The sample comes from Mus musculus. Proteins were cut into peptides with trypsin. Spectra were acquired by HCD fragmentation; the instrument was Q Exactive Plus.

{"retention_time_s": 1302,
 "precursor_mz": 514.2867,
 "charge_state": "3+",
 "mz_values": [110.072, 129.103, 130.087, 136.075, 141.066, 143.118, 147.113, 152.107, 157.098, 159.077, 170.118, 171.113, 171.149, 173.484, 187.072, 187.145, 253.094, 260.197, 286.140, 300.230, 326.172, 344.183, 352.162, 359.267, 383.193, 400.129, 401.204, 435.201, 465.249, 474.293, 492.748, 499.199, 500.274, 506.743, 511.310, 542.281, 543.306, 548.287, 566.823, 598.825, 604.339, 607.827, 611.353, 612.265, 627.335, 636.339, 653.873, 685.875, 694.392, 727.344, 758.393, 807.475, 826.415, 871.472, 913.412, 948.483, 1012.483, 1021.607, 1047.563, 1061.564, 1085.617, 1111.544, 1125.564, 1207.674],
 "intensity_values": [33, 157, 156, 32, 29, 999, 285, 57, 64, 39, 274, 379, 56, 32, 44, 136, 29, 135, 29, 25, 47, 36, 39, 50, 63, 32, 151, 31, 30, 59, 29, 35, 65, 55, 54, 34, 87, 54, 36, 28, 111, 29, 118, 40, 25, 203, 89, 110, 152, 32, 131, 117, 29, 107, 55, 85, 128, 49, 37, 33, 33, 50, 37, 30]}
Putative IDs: {"AVVGEK(hib)IM(ox)HDVIK": 0.90}
Calculated monoisotopic mass: 1539.8331 Da | Mass error: +3.4 ppm | Matched intensity: 76% | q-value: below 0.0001 | Organism: Mus musculus | Measured neutral mass: 1539.838 Da | Order taken from the database: A1-V2
Fragment matches:
110.072	imm. H
129.103	y1-H2O+
130.087	y1-NH3+
143.118	a2+
147.113	y1+
157.098	int VG
159.077	int GE-CO
171.113	b2+
187.072	int GE
253.094	int HD
260.197	y2+
286.140	int VGE
326.172	int EK(hib)-H2O
344.183	int EK(hib)
352.162	int HDV
359.267	y3+
383.193	int GEK(hib)-H2O
400.129	int M(ox)HD
401.204	int GEK(hib)
465.249	int HDVI
474.293	y4+
499.199	int M(ox)HDV
500.274	int VGEK(hib)
511.310	y8-CH4SO++
543.306	y8++
598.825	y9-H2O++
604.339	y10-CH4SO++
607.827	y9++
611.353	y5+
627.335	y10-H2O++
636.339	y10++
653.873	y11-CH4SO++
685.875	y11++
694.392	y6-CH4SO+
758.393	y6+
807.475	y7-CH4SO+
871.472	y7+
1021.607	y8-CH4SO+
1085.617	y8+
1207.674	y10-CH4SO+